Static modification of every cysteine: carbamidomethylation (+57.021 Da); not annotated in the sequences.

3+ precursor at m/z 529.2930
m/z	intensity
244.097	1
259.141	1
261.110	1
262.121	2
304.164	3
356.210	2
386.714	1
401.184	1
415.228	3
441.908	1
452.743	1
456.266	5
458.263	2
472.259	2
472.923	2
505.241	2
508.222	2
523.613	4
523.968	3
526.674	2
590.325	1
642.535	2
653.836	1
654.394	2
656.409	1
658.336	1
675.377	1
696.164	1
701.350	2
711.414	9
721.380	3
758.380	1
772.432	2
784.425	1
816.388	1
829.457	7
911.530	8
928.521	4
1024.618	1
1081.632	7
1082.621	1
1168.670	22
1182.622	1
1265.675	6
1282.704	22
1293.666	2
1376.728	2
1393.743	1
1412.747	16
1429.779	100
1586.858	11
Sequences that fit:
1. GVFNSGLK(+72.02)GGVHLTK - 75%
Observed mass: 1584.857 Da
Ions assigned:
ion	m/z
y6	654.39
y7	711.41
y7 2+	356.21
y8	911.53
y8 2+	456.27
y9	1024.62
y10	1081.63
y11	1168.67
y12	1282.70
y13	1429.78
b3	304.16
b5	505.24
y12-NH3	1265.68
y13-NH3	1412.75
b4-NH3	401.18
parent-NH3 3+	523.61
internal SGLK(+72.02)	458.26

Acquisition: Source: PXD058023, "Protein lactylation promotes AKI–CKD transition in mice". Sample from Mus musculus. The sample: material: kidney. Proteolytic enzyme: trypsin. Instrument used: timsTOF Pro. Peaks come from MaxQuant's processed lists, in which most multiply charged fragments are given as 1+.